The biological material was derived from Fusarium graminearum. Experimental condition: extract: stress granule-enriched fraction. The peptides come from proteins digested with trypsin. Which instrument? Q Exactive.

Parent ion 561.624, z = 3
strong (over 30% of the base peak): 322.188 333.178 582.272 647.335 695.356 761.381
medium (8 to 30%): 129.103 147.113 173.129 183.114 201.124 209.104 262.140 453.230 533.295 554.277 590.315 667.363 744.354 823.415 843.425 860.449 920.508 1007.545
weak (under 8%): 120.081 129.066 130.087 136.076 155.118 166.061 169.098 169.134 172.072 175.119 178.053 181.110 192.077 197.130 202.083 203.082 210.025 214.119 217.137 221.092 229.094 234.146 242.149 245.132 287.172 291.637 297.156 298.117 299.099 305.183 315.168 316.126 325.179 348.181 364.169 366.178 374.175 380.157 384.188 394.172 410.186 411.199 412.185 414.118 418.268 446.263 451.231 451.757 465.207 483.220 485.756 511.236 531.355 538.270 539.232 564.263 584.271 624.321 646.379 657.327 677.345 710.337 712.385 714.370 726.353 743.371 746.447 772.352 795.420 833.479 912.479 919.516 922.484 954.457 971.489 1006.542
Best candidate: AHLMEIQVNGGSIADK, probability 99%
Formula: C71H119N21O24S; Calculated mass: 1681.8458 Da; Share of listed intensity explained: 74%; Cleavages seen: 14 of 15; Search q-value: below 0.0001; Organism: Gibberella zeae; Stretches of unproven order: A1-H2
Fragment annotation: 147.113 (y1); 262.140 (y2); 333.178 (y3); 446.263 (y4); 533.295 (y5); 590.315 (y6); 647.335 (y7); 761.381 (y8); 860.449 (y9); 209.104 (b2); 322.188 (b3); 453.230 (b4); 582.272 (b5); 291.637 (b5++); 695.356 (b6); 348.181 (b6++); 823.415 (b7); 922.484 (b8); 129.103 (y1-H2O); 130.087 (y1-NH3); 315.168 (y3-H2O); 743.371 (y8-H2O); 744.354 (y8-NH3); 843.425 (y9-NH3); 971.489 (y10-NH3); 485.756 (y10-H2O++); 564.263 (b5-H2O); 677.345 (b6-H2O); 538.270 (b10-H2O++); 181.110 (a2); 554.277 (a5); 667.363 (a6); 795.420 (a7); 172.072 (internal NG); 173.129 (internal SI-CO); 183.114 (internal SI-H2O); 201.124 (internal SI); 202.083 (internal GGS); 214.119 (internal VN); 217.137 (internal LM-CO); 229.094 (internal NGG); 242.149 (internal IQ); 245.132 (internal LM); 316.126 (internal NGGS); 374.175 (internal LME); 511.236 (internal HLME)